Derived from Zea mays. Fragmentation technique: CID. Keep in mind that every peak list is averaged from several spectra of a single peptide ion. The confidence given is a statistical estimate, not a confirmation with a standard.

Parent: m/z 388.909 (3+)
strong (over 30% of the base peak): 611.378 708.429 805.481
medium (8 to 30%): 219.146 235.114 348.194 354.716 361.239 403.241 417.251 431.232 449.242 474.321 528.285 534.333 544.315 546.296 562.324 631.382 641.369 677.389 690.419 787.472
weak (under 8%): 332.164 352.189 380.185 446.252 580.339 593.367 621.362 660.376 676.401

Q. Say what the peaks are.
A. 219.15 = a2, 235.11 = internal PH, 332.16 = internal PPH, 348.19 = internal PHL, 352.19 = internal HLT, 354.72 = y6++, 361.24 = y3, 403.24 = y7++, 449.24 = internal PHLT, 474.32 = y4, 546.30 = internal PPHLT, 562.32 = internal PHLTL, 593.37 = y5-H2O, 611.38 = y5, 690.42 = y6-H2O, 708.43 = y6, 787.47 = y7-H2O, 805.48 = y7

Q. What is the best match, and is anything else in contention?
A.
* FVLPPHLTLK: almost certain, 99%

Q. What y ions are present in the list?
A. y3, y4, y5, y6 and y7.

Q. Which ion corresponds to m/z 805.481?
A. The ion observed at m/z 805.481 is y7. It represents the last 7 residues (PPHLTLK), charge 1+.